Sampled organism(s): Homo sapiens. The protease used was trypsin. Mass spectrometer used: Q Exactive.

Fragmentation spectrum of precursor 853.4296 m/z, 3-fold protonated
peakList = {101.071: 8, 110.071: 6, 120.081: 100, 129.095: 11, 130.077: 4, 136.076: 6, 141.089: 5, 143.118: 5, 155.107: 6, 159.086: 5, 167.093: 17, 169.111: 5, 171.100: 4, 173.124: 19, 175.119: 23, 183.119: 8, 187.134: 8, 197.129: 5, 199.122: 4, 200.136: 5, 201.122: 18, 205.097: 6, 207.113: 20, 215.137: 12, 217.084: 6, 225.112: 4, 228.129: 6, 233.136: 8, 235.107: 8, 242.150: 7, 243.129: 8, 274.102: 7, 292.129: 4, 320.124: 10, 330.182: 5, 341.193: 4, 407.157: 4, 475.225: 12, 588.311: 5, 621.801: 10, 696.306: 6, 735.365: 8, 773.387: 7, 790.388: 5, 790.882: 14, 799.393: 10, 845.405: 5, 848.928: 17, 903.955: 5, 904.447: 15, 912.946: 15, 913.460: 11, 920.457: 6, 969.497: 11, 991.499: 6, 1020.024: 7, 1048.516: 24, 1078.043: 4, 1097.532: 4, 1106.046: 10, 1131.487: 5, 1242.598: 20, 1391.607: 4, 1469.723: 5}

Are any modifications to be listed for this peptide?
Modified: yes (carbamidomethylation on H13).

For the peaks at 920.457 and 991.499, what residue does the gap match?
A difference of 71.042 is observed; it matches alanine (A), residue mass 71.037.

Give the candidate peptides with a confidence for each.
LSFGDTLQVQNIH(+57.02)GAFNALGGADR
Probability: 90%

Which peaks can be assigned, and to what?
175.119 → y1
475.225 → y5
588.311 → y6
773.387 → y8
920.457 → y9
991.499 → y10
1048.516 → y11
1242.598 → y12
621.801 → y12 2+
1469.723 → y14
735.365 → y14 2+
799.393 → y15 2+
848.928 → y16 2+
969.497 → y18 2+
1020.024 → y19 2+
1106.046 → y21 2+
201.122 → b2
790.388 → y15-H2O 2+
790.882 → y15-NH3 2+
903.955 → y17-H2O 2+
904.447 → y17-NH3 2+
1097.532 → y21-NH3 2+
845.405 → b8-NH3
197.129 → int(TL-H2O)
205.097 → int(FG)
207.113 → int(SF-CO)
215.137 → int(TL)
217.084 → int(DT)
235.107 → int(SF)
242.150 → int(LQ)
274.102 → int(GDT)
292.129 → int(SFG)
320.124 → int(FGD)
407.157 → int(SFGD)
101.071 → immonium Q
110.071 → immonium H
120.081 → immonium F